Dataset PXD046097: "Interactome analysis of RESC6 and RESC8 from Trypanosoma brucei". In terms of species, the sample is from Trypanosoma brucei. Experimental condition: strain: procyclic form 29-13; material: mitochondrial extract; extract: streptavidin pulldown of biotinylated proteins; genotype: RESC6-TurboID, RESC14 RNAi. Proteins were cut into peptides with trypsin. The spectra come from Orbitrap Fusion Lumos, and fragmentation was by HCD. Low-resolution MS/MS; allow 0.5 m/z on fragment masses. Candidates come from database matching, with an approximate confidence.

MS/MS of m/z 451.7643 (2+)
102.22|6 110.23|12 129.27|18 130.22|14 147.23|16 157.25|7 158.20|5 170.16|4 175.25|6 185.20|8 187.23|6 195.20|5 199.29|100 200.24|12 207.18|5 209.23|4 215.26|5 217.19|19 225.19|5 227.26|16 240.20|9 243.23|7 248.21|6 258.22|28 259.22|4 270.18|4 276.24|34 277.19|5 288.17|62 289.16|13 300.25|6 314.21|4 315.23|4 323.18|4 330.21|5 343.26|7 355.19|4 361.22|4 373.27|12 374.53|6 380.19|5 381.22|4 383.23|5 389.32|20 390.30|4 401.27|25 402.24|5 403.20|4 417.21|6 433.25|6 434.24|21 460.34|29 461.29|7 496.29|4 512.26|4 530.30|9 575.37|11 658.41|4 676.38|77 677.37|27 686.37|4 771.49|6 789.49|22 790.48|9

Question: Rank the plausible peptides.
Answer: IITDALEK
Estimated confidence: near certain

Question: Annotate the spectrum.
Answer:
199.29 → a2
676.38 → y6
288.17 → y5^2
276.24 → y2
460.34 → y4
258.22 → y2-H2O
677.37 → y6 13C
789.49 → y7
389.32 → y3
147.23 → y1
227.26 → b2
575.37 → y5
790.48 → y7 13C
461.29 → y4 13C
300.25 → a3
771.49 → y7-H2O
209.23 → b2-H2O
390.30 → y3 13C
496.29 → b5-H2O
658.41 → y6-H2O